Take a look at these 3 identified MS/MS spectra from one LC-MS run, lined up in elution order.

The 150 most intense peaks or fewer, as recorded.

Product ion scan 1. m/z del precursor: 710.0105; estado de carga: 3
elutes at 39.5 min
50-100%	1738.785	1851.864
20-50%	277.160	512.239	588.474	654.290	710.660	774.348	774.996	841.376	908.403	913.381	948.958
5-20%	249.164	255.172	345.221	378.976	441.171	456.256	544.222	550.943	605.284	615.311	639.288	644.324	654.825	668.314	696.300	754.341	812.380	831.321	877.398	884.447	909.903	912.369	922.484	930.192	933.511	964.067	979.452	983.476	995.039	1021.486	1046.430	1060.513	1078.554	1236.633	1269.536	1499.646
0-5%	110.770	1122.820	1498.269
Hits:
1. YLLDDEAVMVGGANHSHATK - very likely
Mods: none
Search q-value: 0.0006
Residues the ladder does not order: Y1-L2, D5-A7, G11-S16, H17-K20
Annotated peaks: 456.256 y4; 979.452 y10; 1078.554 y11; 605.284 y12++; 654.825 y13++; 812.380 y16++; 1738.785 y17; 1851.864 y18; 277.160 b2; 1060.513 y11-H2O; 249.164 a2

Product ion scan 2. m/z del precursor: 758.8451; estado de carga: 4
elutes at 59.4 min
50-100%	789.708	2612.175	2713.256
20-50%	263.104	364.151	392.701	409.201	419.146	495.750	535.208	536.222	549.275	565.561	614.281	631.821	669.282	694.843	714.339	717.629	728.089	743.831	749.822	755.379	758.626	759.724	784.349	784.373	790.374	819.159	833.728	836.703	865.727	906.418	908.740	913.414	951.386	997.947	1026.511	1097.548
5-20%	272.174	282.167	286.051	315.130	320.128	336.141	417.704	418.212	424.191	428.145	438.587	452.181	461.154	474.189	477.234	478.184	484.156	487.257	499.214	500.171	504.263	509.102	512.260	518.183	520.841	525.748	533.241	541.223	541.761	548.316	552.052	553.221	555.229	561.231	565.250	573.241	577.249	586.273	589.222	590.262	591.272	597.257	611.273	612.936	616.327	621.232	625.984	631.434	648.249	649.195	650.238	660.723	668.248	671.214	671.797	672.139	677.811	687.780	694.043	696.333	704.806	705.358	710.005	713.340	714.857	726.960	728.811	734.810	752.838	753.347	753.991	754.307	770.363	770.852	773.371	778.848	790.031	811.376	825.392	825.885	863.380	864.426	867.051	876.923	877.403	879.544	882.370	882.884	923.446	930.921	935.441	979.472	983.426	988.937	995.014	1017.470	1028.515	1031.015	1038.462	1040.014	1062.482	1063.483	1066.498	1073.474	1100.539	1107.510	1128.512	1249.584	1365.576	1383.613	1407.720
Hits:
1. GDFTNMPFKENTFDGAYAIEATC(cam)HAPK - very likely
Mods: carbamidomethylation on C23
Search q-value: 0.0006
Residues the ladder does not order: G1-F3, P7-K9, E10-T12, F13-D14, G15-Y17, T22-K27
Annotated peaks: 713.340 y6; 784.373 y7; 913.414 y8; 1026.511 y9; 1097.548 y10; 549.275 y10++; 694.843 y13++; 825.885 y15++; 997.947 y18++; 789.708 y21+++; 1249.584 y22++; 2612.175 y23; 2713.256 y24; 320.128 b3; 535.208 b5; 1038.462 b9; 743.831 y14-NH3++; 988.937 y18-H2O++; 518.183 b5-NH3; 648.249 b6-H2O; 1365.576 b12-NH3; 364.151 internal DFT; 477.234 internal YAIE; 504.263 internal MPFK

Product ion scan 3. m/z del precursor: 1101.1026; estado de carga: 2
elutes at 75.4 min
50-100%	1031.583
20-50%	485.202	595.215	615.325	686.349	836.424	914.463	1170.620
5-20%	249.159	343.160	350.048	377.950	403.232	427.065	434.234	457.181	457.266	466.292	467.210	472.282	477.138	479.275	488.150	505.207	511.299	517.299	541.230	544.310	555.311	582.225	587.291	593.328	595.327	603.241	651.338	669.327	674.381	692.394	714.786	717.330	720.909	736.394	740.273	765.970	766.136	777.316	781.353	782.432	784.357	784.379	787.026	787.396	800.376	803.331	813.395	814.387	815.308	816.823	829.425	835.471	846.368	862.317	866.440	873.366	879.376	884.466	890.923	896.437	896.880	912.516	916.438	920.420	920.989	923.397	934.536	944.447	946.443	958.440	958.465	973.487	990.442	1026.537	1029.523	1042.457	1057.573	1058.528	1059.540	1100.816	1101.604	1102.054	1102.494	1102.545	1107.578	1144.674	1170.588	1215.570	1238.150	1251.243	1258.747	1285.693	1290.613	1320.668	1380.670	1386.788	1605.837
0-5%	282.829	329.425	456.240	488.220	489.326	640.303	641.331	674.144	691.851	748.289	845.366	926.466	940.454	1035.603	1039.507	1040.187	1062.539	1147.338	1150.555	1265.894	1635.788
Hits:
1. VLVENMEELLPVVYTPTVR - near certain
Mods: none
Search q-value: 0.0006
Residues the ladder does not order: V1-N5, Y14-T15, P16-R19
Annotated peaks: 472.282 y4; 736.394 y6; 835.471 y7; 934.536 y8; 1031.583 y9; 1144.674 y10; 1386.788 y12; 555.311 b5; 686.349 b6; 944.447 b8; 1170.620 b10; 669.327 b6-NH3; 1039.507 b9-H2O; 916.438 a8; 343.160 internal VEN; 456.240 internal LVEN

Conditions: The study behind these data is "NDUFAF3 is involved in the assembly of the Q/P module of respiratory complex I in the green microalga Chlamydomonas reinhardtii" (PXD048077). The sample material stems from Chlamydomonas reinhardtii. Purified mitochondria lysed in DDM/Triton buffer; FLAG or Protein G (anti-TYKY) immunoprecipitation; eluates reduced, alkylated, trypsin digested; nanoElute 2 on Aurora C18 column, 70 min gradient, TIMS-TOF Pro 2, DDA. Sample details: material: purified mitochondria; extract: immunoprecipitation eluate. The protease used was trypsin. Which instrument? Q Exactive.